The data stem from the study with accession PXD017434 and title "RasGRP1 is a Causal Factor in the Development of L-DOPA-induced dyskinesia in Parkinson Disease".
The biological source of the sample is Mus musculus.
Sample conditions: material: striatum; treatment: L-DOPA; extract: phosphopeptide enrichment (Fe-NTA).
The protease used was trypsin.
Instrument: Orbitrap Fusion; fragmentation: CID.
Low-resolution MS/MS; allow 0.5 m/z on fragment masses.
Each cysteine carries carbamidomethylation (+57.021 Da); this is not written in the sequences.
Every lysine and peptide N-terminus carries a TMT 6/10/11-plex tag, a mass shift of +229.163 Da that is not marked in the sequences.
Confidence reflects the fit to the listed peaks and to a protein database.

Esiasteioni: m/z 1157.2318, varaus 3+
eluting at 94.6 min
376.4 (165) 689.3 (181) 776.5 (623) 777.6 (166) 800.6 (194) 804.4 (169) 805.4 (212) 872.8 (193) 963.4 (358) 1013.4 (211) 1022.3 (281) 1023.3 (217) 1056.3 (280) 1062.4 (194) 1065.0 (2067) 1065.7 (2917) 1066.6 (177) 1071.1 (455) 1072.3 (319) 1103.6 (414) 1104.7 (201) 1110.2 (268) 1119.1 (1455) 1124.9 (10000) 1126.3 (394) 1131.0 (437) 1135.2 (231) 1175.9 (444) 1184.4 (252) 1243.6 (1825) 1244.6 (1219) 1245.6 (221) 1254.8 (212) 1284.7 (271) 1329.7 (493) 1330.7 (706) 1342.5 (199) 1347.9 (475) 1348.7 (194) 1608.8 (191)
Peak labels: 376.4 [y1]; 776.5 [y5]; 777.6 [y5 13C]; 963.4 [b14++]; 1022.3 [b16-H3PO4++]; 1056.3 [y16-H2O++]; 1065.0 [y16++]; 1103.6 [b9]; 1119.1 [b17++]; 1124.9 [p-H3PO4+++]; 1184.4 [y18++]; 1243.6 [b11-H3PO4]; 1244.6 [b11-H3PO4 13C]; 1254.8 [b20++]; 1329.7 [y11]; 1347.9 [b22++]
Best match: AEGAGTEEEGT[Phospho]PKESEPQAAADATEVK
Est. probability: 85%
Chemical formula: C134[13C]12H237N33[15N]3O58P
Monoisotopic mass: 3468.6754 Da
Bonds covered: 8 of 26
From protein: Brain acid soluble protein 1 (Basp1, Q91XV3)
Order taken from the database: A1-E9, G10-T11, P12-E14, S15-E16, Q18-A20, A21-D22, A23-V26